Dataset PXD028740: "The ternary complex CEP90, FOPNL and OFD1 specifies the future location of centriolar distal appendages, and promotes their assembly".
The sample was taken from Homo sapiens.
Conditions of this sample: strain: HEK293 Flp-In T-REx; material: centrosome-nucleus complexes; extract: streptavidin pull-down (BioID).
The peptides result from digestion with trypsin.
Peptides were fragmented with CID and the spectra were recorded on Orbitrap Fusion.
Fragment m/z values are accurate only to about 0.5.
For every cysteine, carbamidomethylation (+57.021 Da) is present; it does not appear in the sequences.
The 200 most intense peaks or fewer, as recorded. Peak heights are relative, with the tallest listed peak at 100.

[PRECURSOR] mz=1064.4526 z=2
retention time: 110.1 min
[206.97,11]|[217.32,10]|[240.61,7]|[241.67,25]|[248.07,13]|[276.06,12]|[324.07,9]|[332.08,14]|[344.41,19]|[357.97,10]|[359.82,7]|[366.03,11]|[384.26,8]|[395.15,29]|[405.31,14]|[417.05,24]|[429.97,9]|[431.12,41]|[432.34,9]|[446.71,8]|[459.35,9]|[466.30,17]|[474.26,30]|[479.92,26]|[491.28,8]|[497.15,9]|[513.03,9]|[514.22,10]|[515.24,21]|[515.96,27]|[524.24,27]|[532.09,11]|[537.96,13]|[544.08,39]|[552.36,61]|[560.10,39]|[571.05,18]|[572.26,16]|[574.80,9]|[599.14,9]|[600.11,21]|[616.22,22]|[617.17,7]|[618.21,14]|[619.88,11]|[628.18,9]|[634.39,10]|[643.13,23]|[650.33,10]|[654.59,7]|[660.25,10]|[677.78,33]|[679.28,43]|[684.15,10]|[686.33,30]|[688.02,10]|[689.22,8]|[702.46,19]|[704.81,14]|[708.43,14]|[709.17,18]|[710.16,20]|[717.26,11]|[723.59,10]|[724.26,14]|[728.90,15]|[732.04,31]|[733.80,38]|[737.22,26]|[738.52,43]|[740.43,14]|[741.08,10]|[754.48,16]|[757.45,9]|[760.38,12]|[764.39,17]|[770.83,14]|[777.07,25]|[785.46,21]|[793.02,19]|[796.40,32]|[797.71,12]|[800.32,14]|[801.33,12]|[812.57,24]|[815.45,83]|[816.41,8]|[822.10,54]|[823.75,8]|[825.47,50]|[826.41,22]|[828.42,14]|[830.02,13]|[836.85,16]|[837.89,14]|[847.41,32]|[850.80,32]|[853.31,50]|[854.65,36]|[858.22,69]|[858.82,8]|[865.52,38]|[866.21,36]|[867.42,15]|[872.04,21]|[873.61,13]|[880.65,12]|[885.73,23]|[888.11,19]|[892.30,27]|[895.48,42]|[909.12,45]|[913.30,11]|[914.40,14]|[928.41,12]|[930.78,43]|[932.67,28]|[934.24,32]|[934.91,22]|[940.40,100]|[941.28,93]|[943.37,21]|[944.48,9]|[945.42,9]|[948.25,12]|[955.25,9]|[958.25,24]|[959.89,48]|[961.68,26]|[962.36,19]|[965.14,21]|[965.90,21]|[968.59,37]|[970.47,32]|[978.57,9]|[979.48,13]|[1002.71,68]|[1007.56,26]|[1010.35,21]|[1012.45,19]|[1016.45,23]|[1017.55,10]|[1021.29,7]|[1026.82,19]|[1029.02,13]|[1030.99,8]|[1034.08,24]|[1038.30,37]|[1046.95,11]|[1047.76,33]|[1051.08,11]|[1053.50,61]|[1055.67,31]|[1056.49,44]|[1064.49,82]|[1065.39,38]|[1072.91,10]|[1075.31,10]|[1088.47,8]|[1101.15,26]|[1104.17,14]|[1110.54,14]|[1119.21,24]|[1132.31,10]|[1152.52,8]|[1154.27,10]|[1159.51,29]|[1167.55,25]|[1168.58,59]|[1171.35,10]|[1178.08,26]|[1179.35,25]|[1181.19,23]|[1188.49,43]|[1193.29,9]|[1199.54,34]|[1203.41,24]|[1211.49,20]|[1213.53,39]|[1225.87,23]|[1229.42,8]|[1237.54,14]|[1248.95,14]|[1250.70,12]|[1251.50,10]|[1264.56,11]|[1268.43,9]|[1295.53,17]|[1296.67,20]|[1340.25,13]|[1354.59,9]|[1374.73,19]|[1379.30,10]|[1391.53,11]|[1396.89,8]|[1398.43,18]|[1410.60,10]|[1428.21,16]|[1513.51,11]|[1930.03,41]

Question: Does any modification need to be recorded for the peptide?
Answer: None to report.

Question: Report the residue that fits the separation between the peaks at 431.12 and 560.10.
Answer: The match is glutamate (E): gap 128.98, residue mass 129.04.

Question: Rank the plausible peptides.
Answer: {"SLDDEGDTQNIDSWFEEK": 0.99}

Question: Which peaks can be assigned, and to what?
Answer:
- 276.06: y2
- 405.31: y3
- 431.12: b4
- 552.36: y4
- 560.10: b5
- 599.14: b6-H2O
- 732.04: b7
- 738.52: y5
- 815.45: b8-H2O
- 816.41: b8-H2O isotope
- 825.47: y6
- 826.41: y6 isotope
- 940.40: y7
- 943.37: b9-H2O
- 944.48: b9-H2O isotope
- 1021.29: y17++
- 1053.50: y8
- 1055.67: p-H2O++
- 1075.31: b10
- 1167.55: y9
- 1188.49: b11
- 1295.53: y10
- 1396.89: y11

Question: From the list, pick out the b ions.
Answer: b4, b5, b7, b10 and b11.

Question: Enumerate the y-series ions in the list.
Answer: y2, y3, y4, y5, y6, y7, y8, y9, y10, y11 and y17.

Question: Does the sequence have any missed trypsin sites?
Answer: It has none.